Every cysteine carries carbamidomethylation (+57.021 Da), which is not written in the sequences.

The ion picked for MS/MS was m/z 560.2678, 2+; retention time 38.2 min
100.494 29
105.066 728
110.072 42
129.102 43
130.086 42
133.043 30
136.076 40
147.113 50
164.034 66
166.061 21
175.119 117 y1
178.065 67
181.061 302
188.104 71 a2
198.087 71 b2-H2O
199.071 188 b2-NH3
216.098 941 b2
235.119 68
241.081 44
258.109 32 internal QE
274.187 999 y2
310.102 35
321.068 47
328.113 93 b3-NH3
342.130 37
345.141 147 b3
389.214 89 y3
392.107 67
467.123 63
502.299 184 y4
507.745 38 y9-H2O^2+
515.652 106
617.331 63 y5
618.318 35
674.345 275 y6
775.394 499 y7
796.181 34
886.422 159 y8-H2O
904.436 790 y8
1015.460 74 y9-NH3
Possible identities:
- SQETGDLDVR (confident)
Modified residues: none | Molecular formula: C44H74N14O20 | Calculated mass: 1118.5204 Da | Share of listed intensity explained: 71% | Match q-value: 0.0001 | Source protein: Fibulin-1 (FBLN1, F6PLV7) | Species: Macaca mulatta | Precursor neutral mass: 1118.521 Da | Order not fixed by the main ion series: S1-Q2

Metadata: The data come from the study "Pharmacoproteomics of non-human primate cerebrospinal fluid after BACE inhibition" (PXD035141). The origin of the sample is Macaca mulatta. Recorded for this sample: material: cerebrospinal fluid. Proteins were cut into peptides with trypsin. Measured on Q Exactive (HCD).